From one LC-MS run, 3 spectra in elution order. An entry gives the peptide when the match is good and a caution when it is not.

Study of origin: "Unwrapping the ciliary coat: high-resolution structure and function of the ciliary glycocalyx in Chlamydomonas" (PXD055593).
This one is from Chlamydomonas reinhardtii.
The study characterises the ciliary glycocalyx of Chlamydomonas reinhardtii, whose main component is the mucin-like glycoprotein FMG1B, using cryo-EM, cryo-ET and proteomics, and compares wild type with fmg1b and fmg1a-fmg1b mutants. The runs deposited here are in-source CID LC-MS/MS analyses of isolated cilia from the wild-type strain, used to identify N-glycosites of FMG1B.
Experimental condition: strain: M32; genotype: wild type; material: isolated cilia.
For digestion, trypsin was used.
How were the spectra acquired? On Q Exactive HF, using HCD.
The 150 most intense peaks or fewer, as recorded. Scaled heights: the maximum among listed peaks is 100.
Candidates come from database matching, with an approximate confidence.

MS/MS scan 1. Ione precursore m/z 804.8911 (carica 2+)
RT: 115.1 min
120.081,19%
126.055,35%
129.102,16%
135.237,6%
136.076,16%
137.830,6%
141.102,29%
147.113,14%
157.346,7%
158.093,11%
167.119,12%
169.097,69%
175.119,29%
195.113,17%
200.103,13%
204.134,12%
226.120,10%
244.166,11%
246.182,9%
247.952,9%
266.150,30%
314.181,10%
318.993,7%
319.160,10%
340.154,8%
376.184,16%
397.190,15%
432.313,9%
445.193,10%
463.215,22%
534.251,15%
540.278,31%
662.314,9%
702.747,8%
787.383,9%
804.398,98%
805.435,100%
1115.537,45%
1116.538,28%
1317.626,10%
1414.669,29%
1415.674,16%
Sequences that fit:
- PPPAMPSIYDTTYR | 85%
Chemical formula: C73H109N17O22S
Calculated monoisotopic mass: 1607.7654 Da
Intensity explained: 33%
Bond coverage: 5 of 13
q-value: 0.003
Observed mass: 1607.768 Da
Fragment annotation: 175.119 = y1, 540.278 = y4, 1115.537 = y9, 1317.626 = y11, 1414.669 = y12, 195.113 = b2, 158.093 = y1-17, 167.119 = a2, 266.150 = internal-PPA, 397.190 = internal-PPAM, 136.076 = immonium Y, 1116.538 = y9 M+1, 1415.674 = y12 M+1

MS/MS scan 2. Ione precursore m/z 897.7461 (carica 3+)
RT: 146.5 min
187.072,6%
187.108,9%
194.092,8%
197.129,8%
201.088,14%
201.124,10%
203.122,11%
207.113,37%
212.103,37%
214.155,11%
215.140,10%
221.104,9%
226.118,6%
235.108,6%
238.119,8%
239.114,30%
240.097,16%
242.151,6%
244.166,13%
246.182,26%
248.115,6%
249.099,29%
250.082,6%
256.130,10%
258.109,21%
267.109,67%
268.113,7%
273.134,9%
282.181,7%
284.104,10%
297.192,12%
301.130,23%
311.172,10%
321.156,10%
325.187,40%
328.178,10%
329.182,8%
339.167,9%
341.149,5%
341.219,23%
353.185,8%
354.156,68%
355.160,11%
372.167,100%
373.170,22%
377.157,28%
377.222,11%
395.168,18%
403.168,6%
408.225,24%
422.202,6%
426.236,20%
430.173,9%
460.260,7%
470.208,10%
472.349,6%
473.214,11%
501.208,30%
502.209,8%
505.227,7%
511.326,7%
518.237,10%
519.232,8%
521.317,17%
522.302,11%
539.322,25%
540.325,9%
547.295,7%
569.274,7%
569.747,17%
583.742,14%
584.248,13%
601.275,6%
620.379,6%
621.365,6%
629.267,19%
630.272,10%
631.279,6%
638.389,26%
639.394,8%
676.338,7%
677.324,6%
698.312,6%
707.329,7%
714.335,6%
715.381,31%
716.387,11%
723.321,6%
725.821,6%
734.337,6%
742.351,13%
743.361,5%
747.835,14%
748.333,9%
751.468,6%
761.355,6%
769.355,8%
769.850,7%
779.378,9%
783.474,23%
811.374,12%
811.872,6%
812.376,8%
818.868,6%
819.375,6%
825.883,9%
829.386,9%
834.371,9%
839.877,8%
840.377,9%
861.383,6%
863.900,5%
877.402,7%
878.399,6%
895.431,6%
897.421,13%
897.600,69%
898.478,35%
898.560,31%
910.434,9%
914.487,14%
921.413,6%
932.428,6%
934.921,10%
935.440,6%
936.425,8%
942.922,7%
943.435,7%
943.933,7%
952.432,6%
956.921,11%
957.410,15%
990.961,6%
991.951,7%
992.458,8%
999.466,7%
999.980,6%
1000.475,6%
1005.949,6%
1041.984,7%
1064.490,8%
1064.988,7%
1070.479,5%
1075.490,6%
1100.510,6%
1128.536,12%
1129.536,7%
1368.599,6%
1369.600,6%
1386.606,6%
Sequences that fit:
- AYHEQLSVAEITNAAFEPASM[+15.9949]MVK + a calcium ion in place of two protons (+37.947 Da) (site open) | 85%
- AYHEQLSVAEITNAAFEPASMM[+15.9949]VK plus a calcium ion in place of two protons (+37.947 Da), site not determined | 5%
Observed mass: 2690.216 Da
Fragment annotation for the first candidate: 246.182 = y2, 377.222 = y3, 779.378 = y7, 235.108 = b2, 372.167 = b3, 501.208 = b4, 629.267 = b5, 742.351 = b6, 829.386 = b7, 583.742 = b10^2, 747.835 = b13^2, 818.868 = b15^2, 956.921 = b17^2, 460.260 = y4-64, 715.381 = y7-64, 698.312 = y13-17^2, 354.156 = b3-18, 811.374 = b7-18, 910.434 = b8-18, 207.113 = a2, 473.214 = a4, 601.275 = a5, 238.119 = internal-PAS-18, 256.130 = internal-PAS, 311.172 = internal-QLS-18, 329.182 = internal-QLS, 377.157 = internal-HEQ-18, 395.168 = internal-HEQ, 430.173 = internal-YHE, 355.160 = b3-18 M+1, 373.170 = b3 M+1, 502.209 = b4 M+1, 584.248 = b10^2 M+1, 630.272 = b5 M+1, 631.279 = b5 M+2, 716.387 = y7-64 M+1, 743.361 = b6 M+1, 748.333 = b13^2 M+1, 812.376 = b7-18 M+1, 819.375 = b15^2 M+1

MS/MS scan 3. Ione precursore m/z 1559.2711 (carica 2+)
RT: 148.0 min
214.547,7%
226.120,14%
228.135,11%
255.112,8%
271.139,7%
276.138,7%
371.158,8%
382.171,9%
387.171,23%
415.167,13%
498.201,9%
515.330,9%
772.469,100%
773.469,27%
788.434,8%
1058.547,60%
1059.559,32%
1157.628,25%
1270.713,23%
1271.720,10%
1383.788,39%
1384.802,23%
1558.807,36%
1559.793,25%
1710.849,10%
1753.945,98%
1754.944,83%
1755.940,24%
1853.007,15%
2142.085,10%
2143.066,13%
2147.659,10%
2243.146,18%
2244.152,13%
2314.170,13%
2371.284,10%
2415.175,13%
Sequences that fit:
- GNVQM[+15.9949]GVTATC[+57.0215]EVPTGDILVGGGDGSLQVLR isolated at M+1 | 55%
- GNVQ[+0.9840]M[+15.9949]GVTATC[+57.0215]EVPTGDILVGGGDGSLQVLR | 25%
- GN[+0.9840]VQM[+15.9949]GVTATC[+57.0215]EVPTGDILVGGGDGSLQVLR | 10%
Observed mass: 3116.528 Da (M+1 peak)
Fragment annotation for the first candidate: 515.330 = y4, 772.469 = y7, 1058.547 = y11, 1157.628 = y12, 1270.713 = y13, 1383.788 = y14, 1753.945 = y18, 1853.007 = y19, 2142.085 = y21, 2243.146 = y22, 2314.170 = y23, 271.139 = b3, 382.171 = b4-17, 228.135 = internal-VQ, 371.158 = internal-PTGD, 773.469 = y7 M+1, 1059.559 = y11 M+1, 1271.720 = y13 M+1, 1384.802 = y14 M+1, 1754.944 = y18 M+1, 1755.940 = y18 M+2, 2244.152 = y22 M+1